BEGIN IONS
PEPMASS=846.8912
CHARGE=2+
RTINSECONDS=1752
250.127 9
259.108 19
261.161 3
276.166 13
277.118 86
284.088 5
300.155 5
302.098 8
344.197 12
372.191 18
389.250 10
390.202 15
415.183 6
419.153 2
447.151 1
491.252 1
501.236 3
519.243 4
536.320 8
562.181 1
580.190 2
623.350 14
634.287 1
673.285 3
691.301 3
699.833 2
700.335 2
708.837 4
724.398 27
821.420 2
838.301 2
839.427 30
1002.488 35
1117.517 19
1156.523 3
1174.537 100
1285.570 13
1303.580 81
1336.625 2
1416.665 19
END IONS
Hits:
- EFIEGDYDTSFLTR (confident)
Elemental formula: C76H109N17O27
Monoisotopic mass: 1691.7679 Da
Error: -0.0 ppm
Intensity explained: 94%
Bond coverage: 11 of 13
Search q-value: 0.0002
Species: Myxococcus xanthus
Termini: one end was not made by the enzyme
Residues whose order the peaks leave open: E1-F2, T13-R14
Fragment assignments:
b2-H2O	259.108
internal FI	261.161
y2	276.166
b2	277.118
internal EGD-H2O	284.088
internal IEG	300.155
internal EGD	302.098
b3-H2O	372.191
y3	389.250
b3	390.202
internal IEGD	415.183
a4	491.252
b4-H2O	501.236
b4	519.243
y4	536.320
y5	623.350
b6-H2O	673.285
y12-H2O(2+)	699.833
y12-H2O(2+) M+1	700.335
y12(2+)	708.837
y6	724.398
y7-H2O	821.420
y7	839.427
y8	1002.488
y9	1117.517
y10-H2O	1156.523
y10	1174.537
y11-H2O	1285.570
y11	1303.580
y12	1416.665

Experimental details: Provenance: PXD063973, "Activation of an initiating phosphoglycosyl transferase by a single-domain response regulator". The biological source of the sample is Myxococcus xanthus DK 1622. Conditions of this sample: strain: DK1622 background; material: cells. enzyme=trypsin. Which instrument and fragmentation? Orbitrap Exploris 480 and HCD.